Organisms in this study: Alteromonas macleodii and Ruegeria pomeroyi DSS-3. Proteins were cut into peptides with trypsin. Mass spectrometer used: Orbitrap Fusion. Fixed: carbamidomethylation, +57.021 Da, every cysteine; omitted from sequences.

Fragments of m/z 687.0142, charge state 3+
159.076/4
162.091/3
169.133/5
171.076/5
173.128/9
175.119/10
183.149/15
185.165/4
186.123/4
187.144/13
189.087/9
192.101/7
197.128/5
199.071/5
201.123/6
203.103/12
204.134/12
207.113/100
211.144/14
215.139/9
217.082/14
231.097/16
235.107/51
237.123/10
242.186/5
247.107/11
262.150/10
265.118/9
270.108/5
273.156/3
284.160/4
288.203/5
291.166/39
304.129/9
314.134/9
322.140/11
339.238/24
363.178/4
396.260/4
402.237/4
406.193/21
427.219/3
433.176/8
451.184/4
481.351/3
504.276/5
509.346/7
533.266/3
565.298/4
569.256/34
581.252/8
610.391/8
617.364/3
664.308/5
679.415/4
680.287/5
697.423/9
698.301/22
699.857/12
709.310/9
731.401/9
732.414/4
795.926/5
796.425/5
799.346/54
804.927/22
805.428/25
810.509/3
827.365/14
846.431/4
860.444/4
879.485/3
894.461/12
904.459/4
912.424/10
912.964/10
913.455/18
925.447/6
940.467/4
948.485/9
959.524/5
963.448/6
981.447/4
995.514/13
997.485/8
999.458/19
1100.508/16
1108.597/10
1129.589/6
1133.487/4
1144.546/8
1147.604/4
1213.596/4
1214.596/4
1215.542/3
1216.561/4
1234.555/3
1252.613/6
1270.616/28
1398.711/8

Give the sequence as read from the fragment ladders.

Precursor: m/z 687.0142; charge: 3+; neutral mass: 2058.021 Da.

y series (read from the C-terminus; start 19.018, water plus a proton):
y2 204.134: +185.116 = a mass that would fit G + K
y3 291.166: +87.032 = S
y4 406.193: +115.027 = D
y5 569.256: +163.063 = Y
y6 698.301: +129.045 = E
y7 799.346: +101.045 = T
y8 912.424: +113.078 = L/I
y9 999.458: +87.034 = S
y10 1100.508: +101.050 = T
y11 1213.596: +113.088 = L/I
y12 1270.616: +57.020 = G
y13 1398.711: +128.095 = K
Taking the last y ion from MH+ leaves 660.32 = residues not identified by this step

Starting from a proton (1.007), the b series reads from the N-terminus:
b2 235.107: +234.100 = a mass that would fit A + Y, or F + S, or H + P
b3 322.140: +87.033 = S
b4 451.184: +129.044 = E
b 846.431: +395.247 = residues not identified by this step
b 959.524: +113.093 = L/I
b 1147.604: +188.080 = a mass that would fit G + M, or S + T

b 451.184 plus y 1398.711 differs from the neutral mass plus two protons by 210.14 = a mass that would fit L/I + P

Putting the steps together: [234.100]SE[210.14]KGLTSLTEYDS[185.116]. This is not a full sequence. I and L are not distinguished.

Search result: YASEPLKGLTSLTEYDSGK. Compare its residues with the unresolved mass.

Gap 234.100 -> YA (234.100)
Gap 210.14 -> PL (210.137)
Gap 185.116 -> GK (185.116)
The peptide's calculated mass is 2058.016 Da.

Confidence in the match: 99%
Annotated peaks:
* 159.076 = int(AS)
* 171.076 = int(TS-H2O)
* 173.128 = int(SL-CO)
* 183.149 = int(PL-CO)
* 186.123 = y2-H2O
* 187.144 = int(LT-CO)
* 189.087 = int(TS)
* 197.128 = int(LT-H2O)
* 199.071 = int(SE-H2O)
* 201.123 = int(SL)
* 203.103 = int(TE-CO)
* 204.134 = y2
* 207.113 = a2
* 211.144 = int(PL)
* 215.139 = int(LT)
* 217.082 = int(SE)
* 231.097 = int(TE)
* 235.107 = b2
* 242.186 = int(LK)
* 273.156 = y3-H2O
* 291.166 = y3
* 304.129 = b3-H2O
* 314.134 = int(SEP)
* 322.140 = b3
* 339.238 = int(PLK)
* 396.260 = int(PLKG)
* 406.193 = y4
* 427.219 = int(SEPL)
* 433.176 = b4-H2O
* 451.184 = b4
* 509.346 = int(PLKGL)
* 565.298 = b11-H2O^2
* 569.256 = y5
* 610.391 = int(PLKGLT)
* 680.287 = y6-H2O
* 698.301 = y6
* 699.857 = y13^2
* 795.926 = y15-H2O^2
* 796.425 = y15-H2O^2 iso1
* 799.346 = y7
* 804.927 = y15^2
* 805.428 = y15^2 iso1
* 846.431 = b8
* 860.444 = y16-H2O^2
* 904.459 = y17-NH3^2
* 912.424 = y8
* 912.964 = y17^2
* 948.485 = y18^2
* 959.524 = b9
* 981.447 = y9-H2O
* 999.458 = y9
* 1100.508 = y10
* 1129.589 = b11-H2O
* 1147.604 = b11
* 1213.596 = y11
* 1214.596 = y11 iso1
* 1252.613 = y12-H2O
* 1270.616 = y12
* 1398.711 = y13